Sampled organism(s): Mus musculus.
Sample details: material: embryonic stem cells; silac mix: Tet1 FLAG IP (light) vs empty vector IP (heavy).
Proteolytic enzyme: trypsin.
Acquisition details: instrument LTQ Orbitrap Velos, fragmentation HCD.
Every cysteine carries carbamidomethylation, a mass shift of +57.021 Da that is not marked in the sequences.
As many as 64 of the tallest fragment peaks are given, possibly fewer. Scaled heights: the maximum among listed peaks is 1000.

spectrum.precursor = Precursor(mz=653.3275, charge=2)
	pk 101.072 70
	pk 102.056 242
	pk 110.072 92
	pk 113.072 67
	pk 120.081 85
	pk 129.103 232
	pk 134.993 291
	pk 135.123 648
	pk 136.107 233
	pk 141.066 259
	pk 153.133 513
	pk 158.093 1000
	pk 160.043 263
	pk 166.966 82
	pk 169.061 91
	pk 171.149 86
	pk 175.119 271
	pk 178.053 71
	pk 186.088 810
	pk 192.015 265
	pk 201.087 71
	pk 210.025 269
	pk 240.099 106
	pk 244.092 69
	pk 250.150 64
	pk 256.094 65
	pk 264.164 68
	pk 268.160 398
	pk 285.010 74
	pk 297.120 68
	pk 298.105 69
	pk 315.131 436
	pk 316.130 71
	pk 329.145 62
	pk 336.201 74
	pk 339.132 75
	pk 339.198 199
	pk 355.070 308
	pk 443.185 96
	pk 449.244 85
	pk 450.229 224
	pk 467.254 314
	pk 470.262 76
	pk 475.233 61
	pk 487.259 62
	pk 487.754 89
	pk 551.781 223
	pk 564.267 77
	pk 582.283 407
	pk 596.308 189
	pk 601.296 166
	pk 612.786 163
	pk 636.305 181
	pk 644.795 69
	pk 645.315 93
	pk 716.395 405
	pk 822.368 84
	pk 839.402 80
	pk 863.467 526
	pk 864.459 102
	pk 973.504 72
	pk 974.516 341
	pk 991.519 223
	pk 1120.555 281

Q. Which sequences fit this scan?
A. NAEQFK[Label:13C(6)]DQADK[Label:13C(6)], probability 99%

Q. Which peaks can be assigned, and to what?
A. 101.072 imm(Q), 102.056 imm(E), 120.081 imm(F), 135.123 y(1)-H2O, 136.107 y(1)-NH3, 153.133 y(1), 158.093 a(2), 169.061 b(2)-NH3, 186.088 b(2), 201.087 int. AE, 244.092 int. DQ, 250.150 y(2)-H2O, 268.160 y(2), 297.120 b(3)-H2O, 298.105 b(3)-NH3, 315.131 b(3), 329.145 int. AEQ, 339.198 y(3), 443.185 b(4), 449.244 y(4)-H2O, 450.229 y(4)-NH3, 467.254 y(4), 475.233 b(8)-H2O 2+, 487.259 y(8)-H2O 2+, 487.754 y(8)-NH3 2+, 551.781 y(9)-H2O 2+, 564.267 y(5)-H2O, 582.283 y(5), 596.308 y(10) 2+, 716.395 y(6), 822.368 b(7)-NH3, 839.402 b(7), 863.467 y(7), 973.504 y(8)-H2O, 974.516 y(8)-NH3, 991.519 y(8), 1120.555 y(9)

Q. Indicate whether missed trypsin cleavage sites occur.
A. It has none.

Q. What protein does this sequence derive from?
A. Myosin-9 (Myh9, Q8VDD5), residues 1857 to 1867.